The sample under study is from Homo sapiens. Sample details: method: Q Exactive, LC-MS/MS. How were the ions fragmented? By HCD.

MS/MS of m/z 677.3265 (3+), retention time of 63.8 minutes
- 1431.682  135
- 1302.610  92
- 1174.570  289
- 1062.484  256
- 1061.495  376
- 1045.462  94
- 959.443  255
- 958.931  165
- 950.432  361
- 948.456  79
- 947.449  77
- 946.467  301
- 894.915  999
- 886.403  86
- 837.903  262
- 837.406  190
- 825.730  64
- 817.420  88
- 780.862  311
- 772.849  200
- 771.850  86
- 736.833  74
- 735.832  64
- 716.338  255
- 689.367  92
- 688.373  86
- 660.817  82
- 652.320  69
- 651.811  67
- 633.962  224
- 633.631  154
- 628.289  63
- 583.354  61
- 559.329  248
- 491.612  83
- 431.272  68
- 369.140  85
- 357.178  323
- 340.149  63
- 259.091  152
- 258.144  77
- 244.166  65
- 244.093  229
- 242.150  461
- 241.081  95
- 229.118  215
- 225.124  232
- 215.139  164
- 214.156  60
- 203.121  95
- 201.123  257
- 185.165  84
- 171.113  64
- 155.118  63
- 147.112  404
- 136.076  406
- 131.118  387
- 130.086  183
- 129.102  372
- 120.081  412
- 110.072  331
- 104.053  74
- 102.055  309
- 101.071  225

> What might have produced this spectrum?
IQDLEEQLDEEEGARQK
Probability: 0.99
Lower-ranked matches: none

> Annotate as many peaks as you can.
147.11 is y1 | 431.27 is y3 | 559.33 is y5 | 688.37 is y6 | 817.42 is y7 | 946.47 is y8 | 1061.50 is y9 | 1174.57 is y10 | 1302.61 is y11 | 651.81 is y11(2+) | 1431.68 is y12 | 716.34 is y12(2+) | 780.86 is y13(2+) | 837.41 is y14(2+) | 894.92 is y15(2+) | 958.93 is y16(2+) | 242.15 is b2 | 357.18 is b3 | 129.10 is y1-H2O | 130.09 is y1-NH3 | 258.14 is y2-NH3 | 771.85 is y13-H2O(2+) | 886.40 is y15-NH3(2+) | 950.43 is y16-NH3(2+) | 225.12 is b2-NH3 | 340.15 is b3-NH3 | 214.16 is a2 | 201.12 is internal DL-CO | 229.12 is internal DL | 241.08 is internal EE-H2O | 244.09 is internal QD | 259.09 is internal EE | 101.07 is immonium Q | 102.06 is immonium E | 837.90 is y14(2+) isotope

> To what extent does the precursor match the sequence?
Theory gives m/z 677.3273; the error is then -1.1 ppm.